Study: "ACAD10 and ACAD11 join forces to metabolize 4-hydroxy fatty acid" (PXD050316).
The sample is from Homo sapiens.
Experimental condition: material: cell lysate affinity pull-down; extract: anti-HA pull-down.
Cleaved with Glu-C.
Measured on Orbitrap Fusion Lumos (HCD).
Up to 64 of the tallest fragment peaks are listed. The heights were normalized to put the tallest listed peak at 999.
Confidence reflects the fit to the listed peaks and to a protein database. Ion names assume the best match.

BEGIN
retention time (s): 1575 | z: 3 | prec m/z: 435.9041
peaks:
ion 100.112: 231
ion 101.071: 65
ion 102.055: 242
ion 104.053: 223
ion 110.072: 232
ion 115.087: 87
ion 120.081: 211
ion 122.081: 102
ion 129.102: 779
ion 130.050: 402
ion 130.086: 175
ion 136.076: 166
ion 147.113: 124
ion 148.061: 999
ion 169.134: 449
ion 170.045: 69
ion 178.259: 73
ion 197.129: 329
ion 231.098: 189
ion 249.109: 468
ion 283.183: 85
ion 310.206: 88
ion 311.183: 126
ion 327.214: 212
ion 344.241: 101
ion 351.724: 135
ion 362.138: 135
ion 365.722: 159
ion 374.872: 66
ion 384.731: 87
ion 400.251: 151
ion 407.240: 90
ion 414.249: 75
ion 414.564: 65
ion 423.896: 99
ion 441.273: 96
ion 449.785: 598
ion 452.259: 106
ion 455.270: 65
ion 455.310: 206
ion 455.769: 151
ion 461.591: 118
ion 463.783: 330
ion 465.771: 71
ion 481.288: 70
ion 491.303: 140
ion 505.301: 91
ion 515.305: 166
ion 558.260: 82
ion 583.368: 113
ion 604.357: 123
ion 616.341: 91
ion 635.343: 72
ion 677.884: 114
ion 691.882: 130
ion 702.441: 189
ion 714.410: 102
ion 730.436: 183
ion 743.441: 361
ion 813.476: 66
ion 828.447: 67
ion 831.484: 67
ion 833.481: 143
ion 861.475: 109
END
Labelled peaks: Q immonium 101.071; E immonium 102.055; M immonium 104.053; b2-NH3^2+ 120.081; y1-H2O 130.050; y1 148.061; y2-H2O 231.098; y2 249.109; b5-H2O^2+ 283.183; b3 327.214; y3-H2O 362.138; b6^2+ 365.722; b7^2+ 414.249; b8-NH3^2+ 455.270; b4 455.310; b8^2+ 463.783; y5-H2O 558.260; b5 583.368; a6 702.441; b6 730.436
First choice: RVAKQFPVMTE
Match confidence: 99%
Chemical formula: C58H96N16O16S
Calculated mass: 1304.6911 Da
Precursor mass error: -0.5 ppm
Matched intensity: 40%
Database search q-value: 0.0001
From protein: Acyl-CoA dehydrogenase family member 10 (ACAD10, Q6JQN1)
Taxon: Homo sapiens
Observed mass: 1304.690 Da
Order taken from the database: R1-A3